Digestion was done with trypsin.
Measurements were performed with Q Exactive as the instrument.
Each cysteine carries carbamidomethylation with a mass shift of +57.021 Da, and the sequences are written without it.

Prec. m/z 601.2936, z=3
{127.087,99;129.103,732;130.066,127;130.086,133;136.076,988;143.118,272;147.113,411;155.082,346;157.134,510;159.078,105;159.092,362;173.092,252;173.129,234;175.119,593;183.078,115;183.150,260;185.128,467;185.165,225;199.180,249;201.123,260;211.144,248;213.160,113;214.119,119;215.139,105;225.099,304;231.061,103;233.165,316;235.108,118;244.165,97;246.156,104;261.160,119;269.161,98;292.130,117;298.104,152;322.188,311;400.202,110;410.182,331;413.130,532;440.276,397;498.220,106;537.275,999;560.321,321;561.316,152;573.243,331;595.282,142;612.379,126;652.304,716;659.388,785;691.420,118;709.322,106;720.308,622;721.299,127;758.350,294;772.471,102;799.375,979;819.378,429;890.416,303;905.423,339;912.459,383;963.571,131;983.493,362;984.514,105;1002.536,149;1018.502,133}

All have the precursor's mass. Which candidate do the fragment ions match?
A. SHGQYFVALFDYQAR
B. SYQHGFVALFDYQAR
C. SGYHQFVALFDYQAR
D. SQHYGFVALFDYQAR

SHGQYFVALFDYQAR, candidate A.

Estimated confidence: very strong
Ion assignments: 136.076 (immonium Y), 157.134 (AL-CO internal), 175.119 (y1), 185.128 (AL internal), 225.099 (b2), 233.165 (LF-CO internal), 246.156 (y2), 261.160 (LF internal), 292.130 (QY internal), 410.182 (b4), 537.275 (y4), 573.243 (b5), 652.304 (y5), 720.308 (b6), 799.375 (y6), 819.378 (b7), 890.416 (b8), 912.459 (y7), 983.493 (y8)